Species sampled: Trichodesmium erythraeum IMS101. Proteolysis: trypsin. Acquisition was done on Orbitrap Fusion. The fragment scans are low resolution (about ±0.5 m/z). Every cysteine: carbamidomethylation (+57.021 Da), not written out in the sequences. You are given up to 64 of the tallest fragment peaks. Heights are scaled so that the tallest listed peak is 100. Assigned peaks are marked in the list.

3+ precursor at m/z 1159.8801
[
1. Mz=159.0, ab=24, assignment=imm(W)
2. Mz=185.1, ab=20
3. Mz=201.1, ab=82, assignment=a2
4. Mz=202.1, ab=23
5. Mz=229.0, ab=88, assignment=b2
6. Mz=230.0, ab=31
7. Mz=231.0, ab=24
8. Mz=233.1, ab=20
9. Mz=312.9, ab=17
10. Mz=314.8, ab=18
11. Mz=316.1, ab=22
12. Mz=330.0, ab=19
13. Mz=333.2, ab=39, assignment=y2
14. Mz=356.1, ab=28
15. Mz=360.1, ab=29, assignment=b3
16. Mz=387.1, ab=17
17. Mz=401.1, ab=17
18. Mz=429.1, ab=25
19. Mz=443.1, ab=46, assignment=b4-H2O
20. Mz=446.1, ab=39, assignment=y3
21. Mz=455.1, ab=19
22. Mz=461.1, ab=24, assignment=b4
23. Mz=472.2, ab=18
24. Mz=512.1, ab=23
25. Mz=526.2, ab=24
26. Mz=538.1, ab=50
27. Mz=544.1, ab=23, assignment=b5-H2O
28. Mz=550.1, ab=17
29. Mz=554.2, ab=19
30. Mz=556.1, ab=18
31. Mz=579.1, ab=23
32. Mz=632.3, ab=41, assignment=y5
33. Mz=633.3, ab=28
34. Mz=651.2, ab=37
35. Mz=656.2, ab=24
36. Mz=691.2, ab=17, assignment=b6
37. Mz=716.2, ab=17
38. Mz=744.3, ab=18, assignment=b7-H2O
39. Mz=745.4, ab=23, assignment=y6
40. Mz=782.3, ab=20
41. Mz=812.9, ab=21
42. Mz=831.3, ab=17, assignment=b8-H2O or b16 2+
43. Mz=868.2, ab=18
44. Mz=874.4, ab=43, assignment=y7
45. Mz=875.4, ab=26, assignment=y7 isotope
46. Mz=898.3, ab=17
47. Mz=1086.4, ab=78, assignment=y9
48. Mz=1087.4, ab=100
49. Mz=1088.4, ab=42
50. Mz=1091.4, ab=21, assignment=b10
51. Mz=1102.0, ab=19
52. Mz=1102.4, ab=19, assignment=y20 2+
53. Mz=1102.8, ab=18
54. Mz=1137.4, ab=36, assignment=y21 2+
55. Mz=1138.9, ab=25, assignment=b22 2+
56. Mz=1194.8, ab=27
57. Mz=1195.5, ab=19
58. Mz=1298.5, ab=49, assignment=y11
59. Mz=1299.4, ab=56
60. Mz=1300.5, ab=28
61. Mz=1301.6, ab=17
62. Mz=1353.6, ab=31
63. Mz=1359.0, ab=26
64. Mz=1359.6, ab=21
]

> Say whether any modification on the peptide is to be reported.
None.

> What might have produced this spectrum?
DLMTTEASNQIASDLASSSEKPDPDEIGELWK
Estimated probability: 99%
Next best: none in contention

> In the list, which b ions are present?
b2, b3, b4, b6, b10 and b22.

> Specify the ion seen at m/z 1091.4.
The peak at m/z 1091.4 is b10: the first 10 residues (DLMTTEASNQ), charge 1+.

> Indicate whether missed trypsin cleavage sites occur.
No, none.